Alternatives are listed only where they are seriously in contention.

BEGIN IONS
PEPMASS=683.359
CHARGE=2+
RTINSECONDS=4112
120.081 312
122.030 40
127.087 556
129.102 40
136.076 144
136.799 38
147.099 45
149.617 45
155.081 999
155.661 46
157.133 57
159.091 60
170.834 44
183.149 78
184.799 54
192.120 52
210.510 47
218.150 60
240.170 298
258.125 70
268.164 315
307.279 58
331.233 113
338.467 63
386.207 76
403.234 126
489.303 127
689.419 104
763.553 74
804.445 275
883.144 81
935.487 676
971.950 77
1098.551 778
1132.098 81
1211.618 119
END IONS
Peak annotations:
127.087,a2
129.102,y1-H2O
136.076,immonium Y
155.081,b2
218.150,y2
240.170,a3
268.164,b3
331.233,y3
489.303,y5
689.419,y7
804.445,y8
935.487,y9
1098.551,y10
Proposed sequence: GPIYMDTVSALAK, probability 0.99
Theoretical neutral mass: 1364.7010 Da
Matched intensity: 72%
Cleavages seen: 8 of 12
Protein: Adenylyl-sulfate reductase subunit alpha (THSYN_16400, A0A2K8UBE1)
Position in protein: 346-358
Taxon: Candidatus Thiodictyon
Measured neutral mass: 1364.703 Da

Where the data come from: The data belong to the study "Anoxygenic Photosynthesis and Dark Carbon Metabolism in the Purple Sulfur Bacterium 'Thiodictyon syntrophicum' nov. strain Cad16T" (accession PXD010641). Species of origin: Candidatus Thiodictyon syntrophicum str. Cad16. Purple sulfur bacterium str. Cad16T cultures were incubated in dialysis bags in the Lake Cadagno chemocline for three months. Samples were taken during day (light) and night (dark) to compare the proteome by label-free quantitative proteomics. Cell pellets lysed in sodium deoxycholate, sonicated, digested with iST kit; nanoLC C18 column, Q Exactive DDA, label-free quantification with MaxQuant. Experimental condition: strain: Cad16T; genome: GCA_002813775.1; material: cells from in situ dialysis bag culture; medium: autotrophic Pfennig's medium II; setting: Lake Cadagno chemocline, in situ. Enzyme used for proteolysis: trypsin. The fragmentation method was HCD, and the measurements were made on Q Exactive.